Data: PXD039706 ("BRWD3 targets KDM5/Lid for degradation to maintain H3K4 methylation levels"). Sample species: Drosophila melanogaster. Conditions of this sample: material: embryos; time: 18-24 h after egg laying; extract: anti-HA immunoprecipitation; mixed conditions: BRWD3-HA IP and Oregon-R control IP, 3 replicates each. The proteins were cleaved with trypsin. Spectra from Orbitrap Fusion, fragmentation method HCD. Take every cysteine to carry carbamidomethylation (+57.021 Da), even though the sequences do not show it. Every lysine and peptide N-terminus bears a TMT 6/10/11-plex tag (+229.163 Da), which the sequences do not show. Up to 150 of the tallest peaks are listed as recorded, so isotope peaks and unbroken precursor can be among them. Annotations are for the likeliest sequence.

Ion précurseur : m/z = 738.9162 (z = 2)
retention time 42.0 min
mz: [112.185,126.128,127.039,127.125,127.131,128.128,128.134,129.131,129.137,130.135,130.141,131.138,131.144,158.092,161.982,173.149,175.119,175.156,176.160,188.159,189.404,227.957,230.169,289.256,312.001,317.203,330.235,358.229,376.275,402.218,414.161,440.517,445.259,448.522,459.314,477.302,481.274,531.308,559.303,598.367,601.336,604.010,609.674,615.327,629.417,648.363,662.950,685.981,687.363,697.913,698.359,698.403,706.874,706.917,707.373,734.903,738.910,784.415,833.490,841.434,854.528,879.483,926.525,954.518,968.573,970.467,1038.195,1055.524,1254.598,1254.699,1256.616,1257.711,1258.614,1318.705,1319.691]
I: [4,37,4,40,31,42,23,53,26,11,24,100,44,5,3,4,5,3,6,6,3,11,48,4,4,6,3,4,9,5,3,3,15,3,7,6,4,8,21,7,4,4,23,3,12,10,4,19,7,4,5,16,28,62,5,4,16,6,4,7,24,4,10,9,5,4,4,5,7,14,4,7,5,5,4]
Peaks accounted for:
376.28,y1 +K
317.20,b1 +S
445.26,b2 +Q
559.30,b3 +N
784.42,b5 +PQ
841.43,b6 +G
954.52,b7 +L
459.31,y2-CH4SO
629.42,y4-CH4SO
854.53,y6-CH4SO
968.57,y7-CH4SO
531.31,a3
926.53,a7
706.92,p-CH4SO++
738.91,p++
230.17,intact tag
126.13,tag reporter
127.13,tag reporter
127.13,tag reporter
128.13,tag reporter
128.13,tag reporter
129.13,tag reporter
129.14,tag reporter
130.14,tag reporter
130.14,tag reporter
131.14,tag reporter
131.14,tag reporter
Matches:
- SQNPQGLM[Oxidation]K 90%
Mods: oxidation on M8 | Monoisotopic mass: 1475.8172 Da | Mass error: +0.4 ppm | Share of listed intensity explained: 70% | Precursor neutral mass: 1475.818 Da